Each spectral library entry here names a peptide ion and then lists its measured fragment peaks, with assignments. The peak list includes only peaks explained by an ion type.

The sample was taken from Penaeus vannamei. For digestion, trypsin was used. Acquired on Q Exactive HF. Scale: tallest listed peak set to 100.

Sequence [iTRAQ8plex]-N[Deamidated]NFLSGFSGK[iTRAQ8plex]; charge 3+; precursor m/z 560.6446
[145.060 9] <int SG>
[177.102 17] <int GF-CO>
[205.097 6] <int GF>
[235.108 6] <int FS>
[292.128 6] <int SGF>
[305.209 18] <cleaved tag>
[420.236 37] <b1>
[451.314 22] <y1>
[508.337 63] <y2>
[534.279 76] <b2>
[595.368 70] <y3>
[653.353 16] <a3>
[681.348 100] <b3>
[742.438 8] <y4>
[794.433 18] <b4>
[799.458 13] <y5>
[881.457 8] <b5>
[886.490 22] <y6>
[920.474 9] <b6-H2O>
[938.484 31] <b6>
Posterior probability: 0.95

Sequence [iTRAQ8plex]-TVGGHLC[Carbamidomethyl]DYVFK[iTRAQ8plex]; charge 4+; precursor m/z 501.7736
[110.071 44] <Imm-H>
[136.075 59] <Imm-Y>
[299.694 13] <y2²⁺>
[305.208 18] <cleaved tag>
[378.715 30] <b5²⁺>
[435.258 12] <b6²⁺>
[451.313 89] <y1>
[572.786 100] <b8²⁺>
[598.382 45] <y2>
[654.310 11] <b9²⁺>
Posterior probability: 0.99